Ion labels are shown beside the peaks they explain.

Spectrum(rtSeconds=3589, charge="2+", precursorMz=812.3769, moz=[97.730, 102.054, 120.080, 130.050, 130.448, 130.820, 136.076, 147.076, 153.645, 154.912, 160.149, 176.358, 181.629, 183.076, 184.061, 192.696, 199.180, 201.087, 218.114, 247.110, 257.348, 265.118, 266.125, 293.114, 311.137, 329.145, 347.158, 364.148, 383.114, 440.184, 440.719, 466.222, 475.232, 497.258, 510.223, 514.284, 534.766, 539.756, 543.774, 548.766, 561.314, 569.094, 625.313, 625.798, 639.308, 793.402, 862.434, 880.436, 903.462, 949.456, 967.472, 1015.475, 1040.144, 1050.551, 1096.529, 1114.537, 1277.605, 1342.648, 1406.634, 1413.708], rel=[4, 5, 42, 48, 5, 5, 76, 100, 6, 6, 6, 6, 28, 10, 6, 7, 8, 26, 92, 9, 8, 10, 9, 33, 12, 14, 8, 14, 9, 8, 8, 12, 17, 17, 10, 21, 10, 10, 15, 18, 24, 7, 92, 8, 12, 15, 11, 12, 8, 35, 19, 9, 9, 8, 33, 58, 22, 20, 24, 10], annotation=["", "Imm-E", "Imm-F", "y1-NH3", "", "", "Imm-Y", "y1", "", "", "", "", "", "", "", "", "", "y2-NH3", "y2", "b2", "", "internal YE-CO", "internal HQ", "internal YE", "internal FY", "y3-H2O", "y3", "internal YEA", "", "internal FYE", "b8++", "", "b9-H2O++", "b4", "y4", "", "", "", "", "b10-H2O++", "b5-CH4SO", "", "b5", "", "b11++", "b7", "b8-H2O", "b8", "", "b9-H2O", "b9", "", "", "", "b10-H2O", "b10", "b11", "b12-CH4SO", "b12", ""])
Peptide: VM(ox)IHQPASSFYEAQ
Confidence: 98%
Monoisotopic mass: 1622.7399 Da; Mass error: -0.4 ppm; Matched intensity: 80%; Backbone bonds with an ion: 10 of 13; Observed mass: 1622.739 Da; Termini: one end was not made by the enzyme; Order taken from the database: V1-M2, I3-H4, P6-A7

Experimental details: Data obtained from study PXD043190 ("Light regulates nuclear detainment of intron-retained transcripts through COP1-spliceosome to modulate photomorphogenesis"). Sample source (organism): Arabidopsis thaliana. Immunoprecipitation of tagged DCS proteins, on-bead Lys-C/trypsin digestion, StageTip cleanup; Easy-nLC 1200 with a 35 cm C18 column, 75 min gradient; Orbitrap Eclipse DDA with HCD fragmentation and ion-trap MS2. Cleaved with trypsin. The experiment used HCD for fragmentation.